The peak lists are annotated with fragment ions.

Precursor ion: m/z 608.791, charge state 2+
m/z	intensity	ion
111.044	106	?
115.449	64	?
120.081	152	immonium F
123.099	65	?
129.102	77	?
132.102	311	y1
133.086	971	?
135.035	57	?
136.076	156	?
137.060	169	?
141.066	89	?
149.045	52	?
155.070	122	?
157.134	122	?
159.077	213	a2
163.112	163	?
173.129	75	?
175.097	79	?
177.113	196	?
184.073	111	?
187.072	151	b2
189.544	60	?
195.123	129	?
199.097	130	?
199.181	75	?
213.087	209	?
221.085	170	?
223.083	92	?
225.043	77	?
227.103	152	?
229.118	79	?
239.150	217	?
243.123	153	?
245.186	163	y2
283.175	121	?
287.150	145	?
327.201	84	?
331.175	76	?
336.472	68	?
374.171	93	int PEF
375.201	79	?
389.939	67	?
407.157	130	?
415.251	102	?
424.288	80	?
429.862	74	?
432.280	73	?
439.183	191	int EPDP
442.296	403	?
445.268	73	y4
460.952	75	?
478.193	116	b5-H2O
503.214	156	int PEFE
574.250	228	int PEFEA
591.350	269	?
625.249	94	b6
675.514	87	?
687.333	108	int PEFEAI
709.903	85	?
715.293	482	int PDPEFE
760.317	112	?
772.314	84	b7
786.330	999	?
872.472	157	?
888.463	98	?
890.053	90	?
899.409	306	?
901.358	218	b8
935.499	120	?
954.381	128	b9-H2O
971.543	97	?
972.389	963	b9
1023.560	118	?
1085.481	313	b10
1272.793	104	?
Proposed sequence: GEPDPEFEAIL
Confidence: 99%
Other possibilities: none found
PTMs: none | Formula: C55H81N11O20 | Calculated monoisotopic mass: 1215.5659 Da | Intensity explained: 33% | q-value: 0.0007 | Source protein: Spectrin alpha chain, non-erythrocytic 1 (SPTAN1, Q13813) | Organism: Homo sapiens | Observed mass: 1215.567 Da

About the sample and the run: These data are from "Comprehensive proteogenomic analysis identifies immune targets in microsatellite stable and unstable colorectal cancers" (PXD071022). The sample originates from Homo sapiens. The sample: material: primary tumor tissue (colon); clinical group: colorectal adenocarcinoma; extract: HLA class I peptides (W6/32 immunoprecipitation). Protease treatment was omitted before the peptides were measured. Run on Orbitrap Ascend.